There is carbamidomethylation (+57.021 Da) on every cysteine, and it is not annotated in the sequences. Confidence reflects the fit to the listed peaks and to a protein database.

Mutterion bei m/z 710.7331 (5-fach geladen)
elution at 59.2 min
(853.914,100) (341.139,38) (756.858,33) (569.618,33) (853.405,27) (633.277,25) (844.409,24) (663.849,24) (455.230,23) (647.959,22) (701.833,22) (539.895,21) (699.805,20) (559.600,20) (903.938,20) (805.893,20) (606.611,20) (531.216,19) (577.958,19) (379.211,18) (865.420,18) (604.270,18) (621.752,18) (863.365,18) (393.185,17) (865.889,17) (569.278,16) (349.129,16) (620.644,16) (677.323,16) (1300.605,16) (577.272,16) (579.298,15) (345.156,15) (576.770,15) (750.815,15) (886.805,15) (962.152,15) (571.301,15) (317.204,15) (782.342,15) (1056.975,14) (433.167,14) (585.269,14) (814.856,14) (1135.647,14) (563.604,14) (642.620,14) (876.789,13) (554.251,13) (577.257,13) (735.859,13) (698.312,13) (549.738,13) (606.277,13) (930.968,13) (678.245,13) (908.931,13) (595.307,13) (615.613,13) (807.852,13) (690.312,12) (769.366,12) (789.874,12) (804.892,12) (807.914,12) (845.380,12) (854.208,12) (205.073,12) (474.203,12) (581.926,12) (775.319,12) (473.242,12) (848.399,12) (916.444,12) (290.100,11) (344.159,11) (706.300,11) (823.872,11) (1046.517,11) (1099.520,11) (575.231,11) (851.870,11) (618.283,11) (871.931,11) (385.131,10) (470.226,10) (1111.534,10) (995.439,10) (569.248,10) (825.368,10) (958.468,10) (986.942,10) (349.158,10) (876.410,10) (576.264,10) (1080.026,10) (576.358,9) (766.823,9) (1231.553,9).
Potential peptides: unidentified
Precursor neutral mass: 3548.629 Da

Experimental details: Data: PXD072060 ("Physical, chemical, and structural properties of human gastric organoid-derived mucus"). Species in the dataset: Homo sapiens and Sus scrofa domesticus. Recorded for this sample: material: bioengineered gastric mucus (organoid air-liquid interface monolayer); strain: gastric organoid. Proteolytic enzyme: trypsin. MS used: Bruker Daltonics timsTOF series.